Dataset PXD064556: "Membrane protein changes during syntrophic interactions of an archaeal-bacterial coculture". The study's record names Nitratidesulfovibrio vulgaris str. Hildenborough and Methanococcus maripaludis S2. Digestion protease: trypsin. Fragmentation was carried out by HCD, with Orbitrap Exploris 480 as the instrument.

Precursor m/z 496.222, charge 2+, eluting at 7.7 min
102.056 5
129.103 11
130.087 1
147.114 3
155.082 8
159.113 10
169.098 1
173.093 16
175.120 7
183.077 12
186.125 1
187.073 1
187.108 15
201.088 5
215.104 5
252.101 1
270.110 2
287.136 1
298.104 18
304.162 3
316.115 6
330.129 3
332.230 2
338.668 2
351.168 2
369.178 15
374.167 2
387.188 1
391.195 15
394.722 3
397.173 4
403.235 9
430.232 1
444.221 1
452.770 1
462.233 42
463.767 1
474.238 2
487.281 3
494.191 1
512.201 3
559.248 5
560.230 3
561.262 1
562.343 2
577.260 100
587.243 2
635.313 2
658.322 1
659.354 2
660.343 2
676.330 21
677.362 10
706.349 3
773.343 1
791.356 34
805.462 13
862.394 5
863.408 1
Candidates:
- EADVDASER (0.99)
Mods: none; Molecular formula: C38H62N12O19; Calculated monoisotopic mass: 990.4254 Da; Explained intensity: 71%; Cleavages seen: 8 of 8; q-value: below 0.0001; Source protein: Outer membrane porin (DVU_0797, Q72DY2); Protein's organism: Nitratidesulfovibrio vulgaris; Measured neutral mass: 990.429 Da
Fragment matches: a1 (102.056), a2 (173.093), y1 (175.120), b2-H2O (183.077), int(AD) (187.073), b2 (201.088), int(DV) (215.104), y2-NH3 (287.136), b3-H2O (298.104), y2 (304.162), b3 (316.115), int(DVD) (330.129), y6++ (338.668), y3-NH3 (374.167), y3 (391.195), b4-H2O (397.173), y4-H2O (444.221), y4 (462.233), b5-H2O (512.201), y5-H2O (559.248), y5-NH3 (560.230), y5 (577.260), y6-H2O (658.322), y6 (676.330), y7-H2O (773.343), y7 (791.356), y8 (862.394)
Probably co-isolated: SVKDMVGKK (2+, m/z 496.29): y1 (147.114), b2 (187.108), y3 (332.230), b4 (430.232), y5 (562.343), b6 (660.343), y7 (805.462)